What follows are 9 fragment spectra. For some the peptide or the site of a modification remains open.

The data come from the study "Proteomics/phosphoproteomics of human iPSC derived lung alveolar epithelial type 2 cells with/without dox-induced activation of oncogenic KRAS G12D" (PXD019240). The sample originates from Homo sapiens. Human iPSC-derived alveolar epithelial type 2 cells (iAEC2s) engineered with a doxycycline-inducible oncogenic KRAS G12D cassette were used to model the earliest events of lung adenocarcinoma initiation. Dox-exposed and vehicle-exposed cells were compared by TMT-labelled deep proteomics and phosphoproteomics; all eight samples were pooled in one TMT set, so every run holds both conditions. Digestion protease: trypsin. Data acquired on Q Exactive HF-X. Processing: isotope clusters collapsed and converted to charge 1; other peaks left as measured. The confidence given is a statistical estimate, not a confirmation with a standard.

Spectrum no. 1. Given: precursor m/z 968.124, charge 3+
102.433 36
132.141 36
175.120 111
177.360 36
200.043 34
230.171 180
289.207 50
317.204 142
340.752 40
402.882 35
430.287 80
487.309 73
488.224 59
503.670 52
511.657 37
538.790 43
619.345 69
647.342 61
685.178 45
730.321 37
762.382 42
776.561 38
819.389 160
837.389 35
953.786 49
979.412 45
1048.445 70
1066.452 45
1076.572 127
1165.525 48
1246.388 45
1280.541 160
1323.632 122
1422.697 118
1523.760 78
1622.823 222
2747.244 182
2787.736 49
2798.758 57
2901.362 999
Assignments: 175.120 y1 | 1076.572 y7 | 538.790 y7++ | 1323.632 y9 | 1422.697 y10 | 1523.760 y11 | 762.382 y11++ | 1622.823 y12 | 317.204 b1 | 430.287 b2 | 487.309 b3 | 647.342 b4 | 819.389 b6 | 979.412 b7 | 1066.452 b8 | 1165.525 b9 | 1280.541 b10 | 1048.445 b8-H2O | 289.207 a1 | 619.345 a4 | 230.171 cleaved tag
Candidates, best first:
1. [TMT6plex]-SIGC[Carbamidomethyl]GDC[Carbamidomethyl]SVDVTVC[Carbamidomethyl]SPK[TMT6plex]EC[Carbamidomethyl]ASR	99%
Monoisotopic mass: 2901.3495 Da | Matched intensity: 52% | Taxon: Homo sapiens

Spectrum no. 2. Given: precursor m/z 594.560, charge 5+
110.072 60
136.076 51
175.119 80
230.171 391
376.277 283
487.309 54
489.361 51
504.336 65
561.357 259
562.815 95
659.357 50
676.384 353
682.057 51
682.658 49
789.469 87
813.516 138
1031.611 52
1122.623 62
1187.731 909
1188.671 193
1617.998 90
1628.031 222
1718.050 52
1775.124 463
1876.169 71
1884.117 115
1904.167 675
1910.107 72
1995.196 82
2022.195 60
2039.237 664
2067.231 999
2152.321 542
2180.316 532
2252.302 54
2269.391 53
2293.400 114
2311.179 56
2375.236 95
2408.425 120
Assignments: no ion series assigned
Candidates, best first: unknown

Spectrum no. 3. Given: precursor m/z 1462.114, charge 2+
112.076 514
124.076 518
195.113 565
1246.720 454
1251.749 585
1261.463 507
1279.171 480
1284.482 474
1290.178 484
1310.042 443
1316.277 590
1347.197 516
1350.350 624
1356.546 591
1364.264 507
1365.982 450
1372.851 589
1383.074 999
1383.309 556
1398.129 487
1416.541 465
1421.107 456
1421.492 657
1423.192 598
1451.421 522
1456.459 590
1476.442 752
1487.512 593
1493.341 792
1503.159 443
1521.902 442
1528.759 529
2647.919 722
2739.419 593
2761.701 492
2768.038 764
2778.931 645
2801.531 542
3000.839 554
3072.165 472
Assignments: no ion series assigned
Candidates, best first:
1. [TMT6plex]-C[Carbamidomethyl]QVDRM[Oxidation]SFPC[Carbamidomethyl]GC[Carbamidomethyl]SRDGC[Carbamidomethyl]GNMAGR	35%
2. [TMT6plex]-C[Carbamidomethyl]QVDRMSFPC[Carbamidomethyl]GC[Carbamidomethyl]SRDGC[Carbamidomethyl]GNM[Oxidation]AGR	25%

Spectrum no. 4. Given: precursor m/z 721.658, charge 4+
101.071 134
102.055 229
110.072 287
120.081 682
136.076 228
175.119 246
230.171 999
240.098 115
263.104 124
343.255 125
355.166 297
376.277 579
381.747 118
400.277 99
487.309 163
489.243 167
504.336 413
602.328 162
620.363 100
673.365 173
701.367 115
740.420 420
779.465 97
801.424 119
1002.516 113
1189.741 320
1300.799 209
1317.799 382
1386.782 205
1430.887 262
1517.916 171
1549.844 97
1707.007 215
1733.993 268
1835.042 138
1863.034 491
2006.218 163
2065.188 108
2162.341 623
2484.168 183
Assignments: 376.277 y1 | 504.336 y2 | 779.465 y4 | 400.277 b2 | 1189.741 b7 | 1317.799 b8 | 1430.887 b9 | 1517.916 b10 | 1733.993 b12 | 1863.034 b13 | 487.309 y2-NH3 | 1835.042 a13 | 101.071 immonium Q | 102.055 immonium E | 120.081 immonium F | 230.171 cleaved tag
Candidates, best first:
1. [TMT6plex]-AVMTSIK[TMT6plex]QLSSEELEQFQK[TMT6plex]	99%
Monoisotopic mass: 2882.6032 Da | Matched intensity: 54% | Taxon: Homo sapiens

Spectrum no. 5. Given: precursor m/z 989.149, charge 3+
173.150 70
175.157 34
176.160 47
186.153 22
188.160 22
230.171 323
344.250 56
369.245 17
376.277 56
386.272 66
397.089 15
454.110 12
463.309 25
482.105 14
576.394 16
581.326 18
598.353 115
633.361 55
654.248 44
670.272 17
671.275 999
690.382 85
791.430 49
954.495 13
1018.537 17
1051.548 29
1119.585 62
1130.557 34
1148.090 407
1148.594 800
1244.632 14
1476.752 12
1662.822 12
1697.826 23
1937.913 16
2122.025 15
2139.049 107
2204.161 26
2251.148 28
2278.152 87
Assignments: no ion series assigned
Candidates, best first: not identified

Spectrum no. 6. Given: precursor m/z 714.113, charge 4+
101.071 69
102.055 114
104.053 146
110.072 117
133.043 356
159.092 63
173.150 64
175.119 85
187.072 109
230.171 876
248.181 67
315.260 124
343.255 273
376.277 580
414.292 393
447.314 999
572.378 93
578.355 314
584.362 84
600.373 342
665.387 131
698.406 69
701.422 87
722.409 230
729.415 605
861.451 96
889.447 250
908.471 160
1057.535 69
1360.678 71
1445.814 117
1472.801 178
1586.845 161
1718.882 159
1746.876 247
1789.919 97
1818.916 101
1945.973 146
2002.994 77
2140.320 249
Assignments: 376.277 y1 | 447.314 y2 | 578.355 y3 | 665.387 y4 | 722.409 y5 | 908.471 y7 | 343.255 b1 | 414.292 b2 | 600.373 b3 | 729.415 b4 | 889.447 b5 | 1472.801 b8 | 1586.845 b9 | 1746.876 b10 | 1945.973 b12 | 2002.994 b13 | 315.260 a1 | 572.378 a3 | 701.422 a4 | 861.451 a5 | 1718.882 a10 | 187.072 internal GE | 584.362 internal PEK[TMT6plex] | 698.406 internal PEK[TMT6plex]N | 101.071 immonium Q | 102.055 immonium E | 104.053 immonium M | 133.043 immonium C(cam) | 159.092 immonium W | 230.171 cleaved tag
Candidates, best first:
1. [TMT6plex]-IAWEC[Carbamidomethyl]PEK[TMT6plex]NC[Carbamidomethyl]AQGEGSMAK[TMT6plex]	99%
Monoisotopic mass: 2852.4228 Da | Matched intensity: 88% | Taxon: Homo sapiens

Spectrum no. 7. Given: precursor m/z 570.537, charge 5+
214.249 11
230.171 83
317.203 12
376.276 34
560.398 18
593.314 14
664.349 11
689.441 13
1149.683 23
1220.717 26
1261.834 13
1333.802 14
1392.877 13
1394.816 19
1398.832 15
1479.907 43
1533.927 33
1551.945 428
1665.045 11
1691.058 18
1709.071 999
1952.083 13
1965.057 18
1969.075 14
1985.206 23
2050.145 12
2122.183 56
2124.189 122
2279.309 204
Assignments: 376.276 y1 | 1985.206 y11 | 593.314 b3 | 664.349 b4 | 230.171 cleaved tag
Candidates, best first:
1. [TMT6plex]-AYEASLSEIK[TMT6plex]K[TMT6plex]GHEIEK[TMT6plex]	85%
Monoisotopic mass: 2847.6517 Da | Matched intensity: 7% | Taxon: Homo sapiens

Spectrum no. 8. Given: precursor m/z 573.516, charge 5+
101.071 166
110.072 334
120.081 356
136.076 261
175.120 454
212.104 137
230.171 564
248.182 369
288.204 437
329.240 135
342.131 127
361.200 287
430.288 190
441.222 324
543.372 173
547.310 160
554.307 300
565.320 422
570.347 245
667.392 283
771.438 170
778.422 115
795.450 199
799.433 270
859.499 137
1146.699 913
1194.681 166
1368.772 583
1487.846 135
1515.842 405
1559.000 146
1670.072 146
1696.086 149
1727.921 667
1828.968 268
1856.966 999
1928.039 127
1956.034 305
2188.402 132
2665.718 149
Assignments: 175.120 y1 | 441.222 y3 | 554.307 y4 | 667.392 y5 | 795.450 y6 | 565.320 b3 | 799.433 b5 | 1368.772 b8 | 1515.842 b9 | 1727.921 b11 | 1856.966 b12 | 1956.034 b13 | 778.422 y6-NH3 | 547.310 b3-H2O | 771.438 a5 | 1487.846 a9 | 1828.968 a12 | 1928.039 a13 | 342.131 internal PDE | 570.347 internal PK[TMT6plex]D | 101.071 immonium Q | 110.072 immonium H | 120.081 immonium F | 230.171 cleaved tag
Candidates, best first:
1. [TMT6plex]-FTSPHPK[TMT6plex]DFPDEVLQLIHER	99%
Monoisotopic mass: 2862.5434 Da | Matched intensity: 67% | Taxon: Homo sapiens

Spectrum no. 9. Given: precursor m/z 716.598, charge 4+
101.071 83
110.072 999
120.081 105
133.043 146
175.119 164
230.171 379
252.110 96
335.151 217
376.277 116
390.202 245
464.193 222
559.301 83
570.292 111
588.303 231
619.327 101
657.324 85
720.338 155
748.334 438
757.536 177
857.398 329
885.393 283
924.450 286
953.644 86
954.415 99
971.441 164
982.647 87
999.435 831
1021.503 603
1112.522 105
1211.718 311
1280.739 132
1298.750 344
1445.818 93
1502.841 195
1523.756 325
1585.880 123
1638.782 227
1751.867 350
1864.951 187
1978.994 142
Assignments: 175.119 y1 | 335.151 y2 | 464.193 y3 | 1523.756 y10 | 1638.782 y11 | 1751.867 y12 | 1864.951 y13 | 1978.994 y14 | 390.202 b1 | 588.303 b3 | 748.334 b4 | 885.393 b5 | 999.435 b6 | 1112.522 b7 | 570.292 b3-H2O | 720.338 a4 | 857.398 a5 | 971.441 a6 | 252.110 internal HN | 110.072 immonium H | 133.043 immonium C(cam) | 230.171 cleaved tag
Candidates, best first:
1. [TMT6plex]-C[Carbamidomethyl]PTC[Carbamidomethyl]HNIIDNC[Carbamidomethyl]K[TMT6plex]LVTDEC[Carbamidomethyl]R	99%
Monoisotopic mass: 2862.3651 Da | Matched intensity: 67% | Taxon: Homo sapiens